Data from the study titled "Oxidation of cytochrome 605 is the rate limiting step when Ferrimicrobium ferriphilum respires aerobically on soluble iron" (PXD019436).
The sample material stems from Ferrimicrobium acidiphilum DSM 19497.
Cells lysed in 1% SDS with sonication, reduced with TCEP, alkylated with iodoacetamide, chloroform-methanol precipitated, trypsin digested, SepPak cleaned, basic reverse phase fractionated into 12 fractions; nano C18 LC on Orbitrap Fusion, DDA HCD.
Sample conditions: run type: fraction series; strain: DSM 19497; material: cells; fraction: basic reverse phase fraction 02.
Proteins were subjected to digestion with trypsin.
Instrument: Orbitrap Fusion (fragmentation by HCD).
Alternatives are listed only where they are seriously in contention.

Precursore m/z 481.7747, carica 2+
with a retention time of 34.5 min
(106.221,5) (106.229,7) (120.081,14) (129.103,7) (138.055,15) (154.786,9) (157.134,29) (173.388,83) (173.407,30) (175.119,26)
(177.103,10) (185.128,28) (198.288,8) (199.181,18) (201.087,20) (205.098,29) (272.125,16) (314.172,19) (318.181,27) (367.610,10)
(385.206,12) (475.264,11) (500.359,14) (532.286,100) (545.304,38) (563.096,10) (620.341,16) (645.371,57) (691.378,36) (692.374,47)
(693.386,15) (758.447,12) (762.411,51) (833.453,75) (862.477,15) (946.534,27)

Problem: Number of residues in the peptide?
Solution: Residue count: 10.

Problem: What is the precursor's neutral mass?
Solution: Applying (m/z − 1.00728) × 2 yields 961.535 Da.

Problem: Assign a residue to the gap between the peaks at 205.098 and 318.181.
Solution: The interval measures 113.083 and matches leucine or isoleucine (L/I), residue mass 113.084.

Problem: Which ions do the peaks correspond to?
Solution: immonium F at 120.081 | y1+ at 175.119 | a2+ at 177.103 | b2+ at 205.098 | b3+ at 318.181 | y5+ at 475.264 | y6+ at 532.286 | y7+ at 645.371 | y8+ at 758.447

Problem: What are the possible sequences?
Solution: GFLIGATAGR
ID confidence: secure

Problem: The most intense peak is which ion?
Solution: m/z 532.286, ion y6+, the last 6 residues (GATAGR), charge 1+.